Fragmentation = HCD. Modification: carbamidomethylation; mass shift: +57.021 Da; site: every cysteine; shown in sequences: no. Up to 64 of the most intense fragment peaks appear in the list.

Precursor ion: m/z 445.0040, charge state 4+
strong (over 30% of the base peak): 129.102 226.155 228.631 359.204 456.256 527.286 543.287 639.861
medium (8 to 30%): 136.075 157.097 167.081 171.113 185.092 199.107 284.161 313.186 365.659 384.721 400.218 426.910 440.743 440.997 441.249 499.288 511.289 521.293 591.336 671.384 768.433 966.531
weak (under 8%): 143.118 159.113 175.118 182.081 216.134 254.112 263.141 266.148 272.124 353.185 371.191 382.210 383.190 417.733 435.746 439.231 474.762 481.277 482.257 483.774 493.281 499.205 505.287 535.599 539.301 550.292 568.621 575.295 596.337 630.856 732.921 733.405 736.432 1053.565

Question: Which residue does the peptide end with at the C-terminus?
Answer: Arginine [R].

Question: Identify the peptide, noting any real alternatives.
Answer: KSPSVPKSPTPKSPPSR, probability 99%

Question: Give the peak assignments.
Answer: y(1) (175.118); y(3) (359.204); y(4) (456.256); y(4)^2 (228.631); y(5) (543.287); y(6) (671.384); y(7) (768.433); y(7)^2 (384.721); y(9) (966.531); y(9)^2 (483.774); y(10) (1053.565); y(10)^2 (527.286); y(11)^2 (591.336); y(12)^2 (639.861); y(12)^3 (426.910); y(15)^3 (521.293); b(2) (216.134); b(3) (313.186); b(3)^2 (157.097); b(4) (400.218); b(5) (499.288); b(6) (596.337); b(10)^2 (505.287); b(13)^3 (441.249); y(4)-NH3 (439.231); y(5)-H2O^2 (263.141); y(9)-H2O^2 (474.762); y(12)-H2O^2 (630.856); b(2)-NH3 (199.107); b(4)-H2O (382.210); b(4)-NH3 (383.190); b(5)-H2O (481.277); b(5)-NH3 (482.257); p-NH3^4 (440.743); int(SP-H2O) (167.081); int(SP) (185.092); int(PK) (226.155); int(SPS-H2O) (254.112); int(PSV-H2O) (266.148); int(SPS) (272.124); int(PSV) (284.161); int(SPSV) (371.191); int(PKSPT) (511.289); p-NH3^4+i (440.997)

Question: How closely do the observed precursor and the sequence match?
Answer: Referenced to the computed m/z of 445.0046, the error is -1.4 ppm.

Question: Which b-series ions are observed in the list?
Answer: b2, b3, b4, b5, b6, b10 and b13.